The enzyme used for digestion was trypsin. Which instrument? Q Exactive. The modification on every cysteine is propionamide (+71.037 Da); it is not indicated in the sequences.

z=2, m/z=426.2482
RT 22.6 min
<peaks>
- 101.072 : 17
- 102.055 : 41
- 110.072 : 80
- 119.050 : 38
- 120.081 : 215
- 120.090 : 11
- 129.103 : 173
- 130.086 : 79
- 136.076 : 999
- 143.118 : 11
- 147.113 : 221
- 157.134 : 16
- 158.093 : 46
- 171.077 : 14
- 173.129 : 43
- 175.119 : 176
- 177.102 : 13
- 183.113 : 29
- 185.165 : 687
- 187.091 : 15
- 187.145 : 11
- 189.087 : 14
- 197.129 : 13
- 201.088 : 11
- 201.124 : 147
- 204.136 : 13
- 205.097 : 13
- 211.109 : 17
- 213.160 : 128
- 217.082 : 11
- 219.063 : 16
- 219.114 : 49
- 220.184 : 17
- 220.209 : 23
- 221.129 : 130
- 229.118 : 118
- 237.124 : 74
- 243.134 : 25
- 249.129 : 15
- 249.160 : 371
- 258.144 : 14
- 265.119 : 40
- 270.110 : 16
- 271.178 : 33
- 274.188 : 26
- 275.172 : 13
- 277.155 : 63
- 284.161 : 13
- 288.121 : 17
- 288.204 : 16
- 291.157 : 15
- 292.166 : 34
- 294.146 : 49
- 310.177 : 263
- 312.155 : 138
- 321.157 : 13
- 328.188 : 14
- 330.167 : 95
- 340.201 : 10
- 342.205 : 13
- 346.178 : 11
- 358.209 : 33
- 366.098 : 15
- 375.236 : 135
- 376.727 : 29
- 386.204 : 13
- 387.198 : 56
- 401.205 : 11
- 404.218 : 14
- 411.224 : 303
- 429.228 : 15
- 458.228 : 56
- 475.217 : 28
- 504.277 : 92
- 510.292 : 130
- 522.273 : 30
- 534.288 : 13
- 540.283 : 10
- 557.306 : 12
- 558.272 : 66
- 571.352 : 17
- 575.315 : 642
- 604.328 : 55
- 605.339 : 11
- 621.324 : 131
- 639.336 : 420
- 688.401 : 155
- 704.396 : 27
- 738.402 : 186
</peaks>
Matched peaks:
147.11 y1
310.18 y2
411.22 y3
510.29 y4
639.34 y5
738.40 y6
213.16 b2
342.21 b3
129.10 y1-H2O
130.09 y1-NH3
292.17 y2-H2O
621.32 y5-H2O
185.17 a2
173.13 int(VT-CO)
183.11 int(VT-H2O)
201.12 int(VT)
211.11 int(VE-H2O)
229.12 int(VE)
237.12 int(TY-CO)
265.12 int(TY)
312.16 int(EVT-H2O)
328.19 int(VEV)
330.17 int(EVT)
102.06 imm(E)
136.08 imm(Y)
Candidate: LVEVTYK [99%]
Formula: C40H66N8O12 | Calculated mass: 850.4800 Da | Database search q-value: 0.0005 | Order not shown by the fragments: none